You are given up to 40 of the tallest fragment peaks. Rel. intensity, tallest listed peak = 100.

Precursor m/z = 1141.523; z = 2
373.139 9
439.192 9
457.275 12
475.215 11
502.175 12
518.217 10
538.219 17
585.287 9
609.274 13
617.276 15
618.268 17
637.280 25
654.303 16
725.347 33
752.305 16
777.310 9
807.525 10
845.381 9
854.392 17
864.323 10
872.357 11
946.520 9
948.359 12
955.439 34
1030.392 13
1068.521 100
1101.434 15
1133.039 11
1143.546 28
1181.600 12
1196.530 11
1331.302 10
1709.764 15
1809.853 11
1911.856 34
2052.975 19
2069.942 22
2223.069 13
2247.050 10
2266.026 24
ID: ADVTSYDYDAILTEAGDYTAK [strong, 90%]
Modified residues: none; Monoisotopic mass: 2281.0274 Da; Explained intensity: 42%; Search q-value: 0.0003; Protein match: Beta-galactosidase-1-like protein 2 (Glb1l2, Q3UPY5); Position in protein: 337-357
Fragment ions:
373.139 9 unknown
439.192 9 unknown
457.275 12 unknown
475.215 11 unknown
502.175 12 unknown
518.217 10 unknown
538.219 17 unknown
585.287 9 unknown
609.274 13 unknown
617.276 15 unknown
618.268 17 unknown
637.280 25 b6
654.303 16 y6
725.347 33 y7
752.305 16 b7
777.310 9 unknown
807.525 10 unknown
845.381 9 unknown
854.392 17 y8
864.323 10 unknown
872.357 11 unknown
946.520 9 unknown
948.359 12 unknown
955.439 34 y9
1030.392 13 b9
1068.521 100 y10
1101.434 15 b10
1133.039 11 unknown
1143.546 28 unknown
1181.600 12 y11
1196.530 11 b11-H2O
1331.302 10 unknown
1709.764 15 unknown
1809.853 11 unknown
1911.856 34 unknown
2052.975 19 unknown
2069.942 22 unknown
2223.069 13 unknown
2247.050 10 unknown
2266.026 24 unknown

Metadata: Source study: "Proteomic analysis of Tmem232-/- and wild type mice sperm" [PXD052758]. In terms of species, the sample is from Mus musculus. Sample details: material: sperm from caudal epididymis; time: 8 weeks old; multiplexed genotypes: Tmem232 knockout and wild type. Proteins were subjected to digestion with trypsin. Which instrument? timsTOF Pro. Multiply charged fragments may be listed at their singly charged m/z, since the data were charge-deconvoluted.